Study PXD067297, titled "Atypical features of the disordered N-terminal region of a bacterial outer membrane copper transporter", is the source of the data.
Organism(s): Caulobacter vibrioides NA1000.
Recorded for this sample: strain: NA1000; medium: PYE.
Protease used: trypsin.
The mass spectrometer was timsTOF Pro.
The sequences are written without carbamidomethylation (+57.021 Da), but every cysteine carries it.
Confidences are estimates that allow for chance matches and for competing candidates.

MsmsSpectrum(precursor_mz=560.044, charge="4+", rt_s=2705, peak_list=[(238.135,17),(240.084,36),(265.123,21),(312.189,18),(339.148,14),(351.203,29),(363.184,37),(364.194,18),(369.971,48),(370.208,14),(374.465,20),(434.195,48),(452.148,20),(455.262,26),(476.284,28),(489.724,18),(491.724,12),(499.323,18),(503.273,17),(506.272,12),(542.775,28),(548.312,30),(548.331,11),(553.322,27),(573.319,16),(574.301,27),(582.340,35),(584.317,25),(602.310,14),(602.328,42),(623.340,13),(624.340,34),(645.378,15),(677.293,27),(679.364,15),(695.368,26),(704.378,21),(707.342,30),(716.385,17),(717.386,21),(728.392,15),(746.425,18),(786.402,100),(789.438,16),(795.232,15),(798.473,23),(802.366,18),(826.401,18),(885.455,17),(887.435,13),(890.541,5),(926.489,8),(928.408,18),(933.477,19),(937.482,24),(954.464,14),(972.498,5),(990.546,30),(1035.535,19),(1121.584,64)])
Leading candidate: AHVGNDIKPTLGFTYFLTDK
Conf.: strong
Modified residues: none; Calculated monoisotopic mass: 2236.1528 Da; Intensity explained: 18%; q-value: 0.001; Taxon: Caulobacter vibrioides; Neutral mass: 2236.147 Da; Order not fixed by the main ion series: A1-I7, K8-G12, F16-L17, T18-K20
Labelled peaks:
mz,ion
363.184,y3
623.340,y5
786.402,y6
887.435,y7
707.342,b7
602.328,b12++
717.386,b14-H2O++